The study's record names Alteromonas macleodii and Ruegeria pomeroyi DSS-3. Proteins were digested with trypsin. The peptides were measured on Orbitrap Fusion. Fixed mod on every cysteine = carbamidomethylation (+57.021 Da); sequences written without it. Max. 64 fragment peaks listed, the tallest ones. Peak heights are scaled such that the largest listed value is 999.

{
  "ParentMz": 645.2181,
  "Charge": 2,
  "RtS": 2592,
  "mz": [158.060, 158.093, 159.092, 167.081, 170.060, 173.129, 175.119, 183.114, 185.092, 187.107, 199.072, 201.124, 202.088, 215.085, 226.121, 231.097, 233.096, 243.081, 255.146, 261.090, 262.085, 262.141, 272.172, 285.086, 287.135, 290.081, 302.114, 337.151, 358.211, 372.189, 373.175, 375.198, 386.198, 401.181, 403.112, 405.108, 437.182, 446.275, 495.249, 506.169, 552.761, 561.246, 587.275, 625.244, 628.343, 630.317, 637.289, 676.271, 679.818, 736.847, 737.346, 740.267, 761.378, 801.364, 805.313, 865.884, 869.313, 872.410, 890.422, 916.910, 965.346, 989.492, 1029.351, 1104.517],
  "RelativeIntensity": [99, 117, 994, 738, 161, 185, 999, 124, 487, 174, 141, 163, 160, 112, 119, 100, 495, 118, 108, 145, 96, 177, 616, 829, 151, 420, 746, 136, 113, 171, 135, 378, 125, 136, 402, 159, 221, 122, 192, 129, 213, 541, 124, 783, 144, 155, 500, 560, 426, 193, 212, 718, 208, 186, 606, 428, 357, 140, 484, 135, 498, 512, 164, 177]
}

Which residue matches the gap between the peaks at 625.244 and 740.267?
Observed 115.023, residue mass 115.027, matched to aspartate (D).

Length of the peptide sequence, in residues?
Residue count: 10.

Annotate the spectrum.
158.093: y1-NH3 | 175.119: y1 | 233.096: a2 | 243.081: b2-H2O | 261.090: b2 | 403.112: b3-H2O | 405.108: internal CED | 437.182: y3 | 506.169: y8-H2O^2 | 561.246: y5-CH4SO | 625.244: y5 | 676.271: y6-CH4SO | 740.267: y6 | 805.313: y7-CH4SO | 869.313: y7 | 965.346: y8-CH4SO | 1029.351: y8

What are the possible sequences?
* EMCEDGMM[Oxidation]DR | very likely, 85%
* EMCEDGM[Oxidation]MDR | long shot, 15%
Apparently also in the isolation window: WDVEENKQDK (2+), giving 262.141: y2 | 302.114: b2 | 401.181: b3 | 761.378: y6 | 890.422: y7 | 989.492: y8 | 1104.517: y9